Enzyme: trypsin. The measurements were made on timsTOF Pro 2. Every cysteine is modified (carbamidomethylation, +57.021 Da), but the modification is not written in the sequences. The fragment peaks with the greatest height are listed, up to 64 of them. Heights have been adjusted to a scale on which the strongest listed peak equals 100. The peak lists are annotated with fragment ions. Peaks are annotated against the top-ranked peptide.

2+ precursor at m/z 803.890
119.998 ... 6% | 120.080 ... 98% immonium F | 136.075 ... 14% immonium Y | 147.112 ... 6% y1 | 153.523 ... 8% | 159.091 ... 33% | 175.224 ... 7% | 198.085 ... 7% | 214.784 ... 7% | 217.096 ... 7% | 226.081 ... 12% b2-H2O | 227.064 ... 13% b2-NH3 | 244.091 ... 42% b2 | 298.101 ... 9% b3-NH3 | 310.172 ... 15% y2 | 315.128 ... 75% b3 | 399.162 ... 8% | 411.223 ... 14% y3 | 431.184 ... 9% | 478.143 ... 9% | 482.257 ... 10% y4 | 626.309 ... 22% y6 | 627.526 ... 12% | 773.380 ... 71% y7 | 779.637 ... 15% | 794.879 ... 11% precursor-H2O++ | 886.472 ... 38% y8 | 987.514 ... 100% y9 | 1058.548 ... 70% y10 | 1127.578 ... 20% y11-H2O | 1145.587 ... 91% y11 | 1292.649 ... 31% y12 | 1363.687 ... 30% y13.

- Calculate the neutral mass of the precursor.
  1605.765 Da, i.e. (m/z − 1.00728) × 2.

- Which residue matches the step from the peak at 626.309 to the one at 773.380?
  The separation is 147.071, consistent with phenylalanine (F) at residue mass 147.068.

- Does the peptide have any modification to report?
  No, nothing to report.

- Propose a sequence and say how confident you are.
  QDAFSATLFSGATYK (confidence 0.99)

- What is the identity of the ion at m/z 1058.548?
  The peak at m/z 1058.548 comes from y10, that is, the last 10 residues (ATLFSGATYK), charge 1+.

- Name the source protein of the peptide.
  DUF6815 domain-containing protein (GSPATT00015466001, A0DC22), residues 254 to 268; number of other genes with the same peptide: 1.